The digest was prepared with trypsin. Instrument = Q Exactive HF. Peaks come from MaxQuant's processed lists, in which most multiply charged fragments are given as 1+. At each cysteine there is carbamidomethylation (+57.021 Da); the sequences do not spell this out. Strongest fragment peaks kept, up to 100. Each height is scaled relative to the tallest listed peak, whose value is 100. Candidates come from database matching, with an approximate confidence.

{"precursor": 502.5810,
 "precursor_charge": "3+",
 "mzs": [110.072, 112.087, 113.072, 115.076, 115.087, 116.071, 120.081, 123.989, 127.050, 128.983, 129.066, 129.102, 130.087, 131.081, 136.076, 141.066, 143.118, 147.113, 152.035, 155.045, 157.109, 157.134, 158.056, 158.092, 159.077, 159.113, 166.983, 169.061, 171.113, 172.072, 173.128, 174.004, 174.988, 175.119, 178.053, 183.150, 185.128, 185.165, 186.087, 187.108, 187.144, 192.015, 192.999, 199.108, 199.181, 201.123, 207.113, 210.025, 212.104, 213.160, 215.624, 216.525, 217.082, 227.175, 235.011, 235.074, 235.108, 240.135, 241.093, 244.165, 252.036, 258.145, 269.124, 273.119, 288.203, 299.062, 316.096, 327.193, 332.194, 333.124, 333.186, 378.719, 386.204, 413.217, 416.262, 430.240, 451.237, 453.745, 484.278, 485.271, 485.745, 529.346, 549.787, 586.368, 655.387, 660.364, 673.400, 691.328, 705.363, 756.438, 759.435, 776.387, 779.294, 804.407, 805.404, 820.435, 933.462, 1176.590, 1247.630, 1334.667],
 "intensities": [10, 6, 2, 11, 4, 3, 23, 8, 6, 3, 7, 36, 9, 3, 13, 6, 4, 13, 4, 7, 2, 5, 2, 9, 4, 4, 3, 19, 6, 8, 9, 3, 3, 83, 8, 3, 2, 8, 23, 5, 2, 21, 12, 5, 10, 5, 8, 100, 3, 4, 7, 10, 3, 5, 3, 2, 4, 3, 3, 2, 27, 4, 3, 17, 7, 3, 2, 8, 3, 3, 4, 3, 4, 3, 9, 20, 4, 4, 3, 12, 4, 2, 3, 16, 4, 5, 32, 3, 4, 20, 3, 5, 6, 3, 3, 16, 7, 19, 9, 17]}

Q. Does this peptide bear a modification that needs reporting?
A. No reportable modification.

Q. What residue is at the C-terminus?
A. R (arginine).

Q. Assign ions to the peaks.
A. y1 (175.12); y3 (333.19); y4 (430.24); y4²⁺ (215.62); y7 (705.36); y9 (933.46); y11 (1176.59); y12 (1247.63); y13 (1334.67); b2 (172.07); y1-H2O (157.11); y1-NH3 (158.09); y4-NH3 (413.22); y4-NH3²⁺ (207.11); b2-NH3 (155.05); b3-H2O (241.09); internal NSA (273.12); imm R-NH3 (112.09); imm F (120.08)

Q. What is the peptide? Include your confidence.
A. GNSASRPMGFAPGTR
Probability: 99%
Other candidates: none close